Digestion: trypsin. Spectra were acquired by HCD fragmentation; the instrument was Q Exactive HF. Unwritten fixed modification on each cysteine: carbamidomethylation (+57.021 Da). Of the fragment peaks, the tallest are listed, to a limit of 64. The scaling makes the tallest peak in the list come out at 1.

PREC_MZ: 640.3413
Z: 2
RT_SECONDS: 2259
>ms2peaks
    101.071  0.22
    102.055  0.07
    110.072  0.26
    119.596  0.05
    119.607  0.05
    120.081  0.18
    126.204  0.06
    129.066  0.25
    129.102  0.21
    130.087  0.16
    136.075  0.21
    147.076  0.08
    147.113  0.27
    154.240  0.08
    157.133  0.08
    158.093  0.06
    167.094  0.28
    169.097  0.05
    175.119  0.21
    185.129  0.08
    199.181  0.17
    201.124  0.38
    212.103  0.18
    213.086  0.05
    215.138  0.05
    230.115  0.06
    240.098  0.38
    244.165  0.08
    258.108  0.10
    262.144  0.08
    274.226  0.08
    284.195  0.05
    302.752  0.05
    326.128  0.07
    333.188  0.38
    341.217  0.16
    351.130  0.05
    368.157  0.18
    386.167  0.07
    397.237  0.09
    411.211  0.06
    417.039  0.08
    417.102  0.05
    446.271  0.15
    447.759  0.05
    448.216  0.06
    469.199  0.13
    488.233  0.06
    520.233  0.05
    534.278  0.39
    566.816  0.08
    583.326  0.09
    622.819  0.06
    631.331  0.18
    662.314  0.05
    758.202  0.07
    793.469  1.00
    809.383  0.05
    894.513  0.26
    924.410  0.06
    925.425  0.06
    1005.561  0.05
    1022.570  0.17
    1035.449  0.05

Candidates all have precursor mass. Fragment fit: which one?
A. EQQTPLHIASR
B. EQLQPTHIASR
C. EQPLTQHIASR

A, that is, EQQTPLHIASR.

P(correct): 99%
Peak annotations:
y1: 175.119
y3: 333.188
y4: 446.271
y5: 583.326
y7: 793.469
y7^2+: 397.237
y8: 894.513
y8^2+: 447.759
y9: 1022.570
b2: 258.108
b3: 386.167
y1-NH3: 158.093
y10-H2O^2+: 566.816
b2-H2O: 240.098
b3-H2O: 368.157
b4-H2O: 469.199
a1: 102.055
a2: 230.115
precursor-H2O^2+: 631.331
internal IA-CO: 157.133
internal IA: 185.129
imm Q: 101.071
imm H: 110.072